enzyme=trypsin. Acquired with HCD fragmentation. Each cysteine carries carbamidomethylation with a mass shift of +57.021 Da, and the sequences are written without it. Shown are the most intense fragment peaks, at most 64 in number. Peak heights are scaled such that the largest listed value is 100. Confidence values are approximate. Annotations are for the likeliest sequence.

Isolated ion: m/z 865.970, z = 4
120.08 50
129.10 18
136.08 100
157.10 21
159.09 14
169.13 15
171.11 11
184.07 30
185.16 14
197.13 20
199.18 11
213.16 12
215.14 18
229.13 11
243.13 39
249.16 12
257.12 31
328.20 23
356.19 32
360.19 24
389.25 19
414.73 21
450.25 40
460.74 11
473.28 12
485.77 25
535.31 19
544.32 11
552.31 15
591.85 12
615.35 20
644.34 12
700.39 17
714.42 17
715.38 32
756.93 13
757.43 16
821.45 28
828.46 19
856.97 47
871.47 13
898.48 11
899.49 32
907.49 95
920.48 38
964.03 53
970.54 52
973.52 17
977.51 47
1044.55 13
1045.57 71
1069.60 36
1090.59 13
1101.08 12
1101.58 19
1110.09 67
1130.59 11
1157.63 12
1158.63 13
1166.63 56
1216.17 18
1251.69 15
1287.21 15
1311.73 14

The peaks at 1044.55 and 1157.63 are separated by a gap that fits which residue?
Gap of 113.08 observed, consistent with residue mass 113.08 for leucine or isoleucine (L/I).

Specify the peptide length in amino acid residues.
Peptide length = 33 residues.

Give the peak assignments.
389.25 -> y3 +NKK, 973.52 -> y9, 1044.55 -> y10 +A, 1157.63 -> y11 +L, 700.39 -> y13++ +LE, 756.93 -> y14++ +I, 821.45 -> y15++ +E, 856.97 -> y16++ +A, 907.49 -> y17++ +T, 964.03 -> y18++ +L, 1045.57 -> y19++ +Y, 1110.09 -> y20++ +E, 1166.63 -> y21++ +L, 1216.17 -> y22++ +V, 1251.69 -> y23++ +A, 1287.21 -> y24++ +A, 171.11 -> b2 +IG, 757.43 -> b8, 129.10 -> y1-H2O, 898.48 -> y8-H2O, 1101.08 -> y20-H2O++, 1101.58 -> y20-NH3++, 157.10 -> int. GV, 169.13 -> int. PV-CO, 185.16 -> int. VL-CO, 197.13 -> int. PV, 213.16 -> int. VL, 215.14 -> int. LT, 243.13 -> int. LE, 257.12 -> int. NAA, 356.19 -> int. LAGN, 360.19 -> int. PVY, 136.08 -> immonium Y, 1158.63 -> y11 13C

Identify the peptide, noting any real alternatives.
{"IGVGAPVYMAAVLEYLTAEILELAGNAARDNKK": 0.99}

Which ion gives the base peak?
The ion at m/z 136.08 is immonium Y, corresponding to the immonium ion of tyrosine.

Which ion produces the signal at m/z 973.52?
The peak at m/z 973.52 belongs to y9, i.e. the last 9 residues (GNAARDNKK), charge 1+.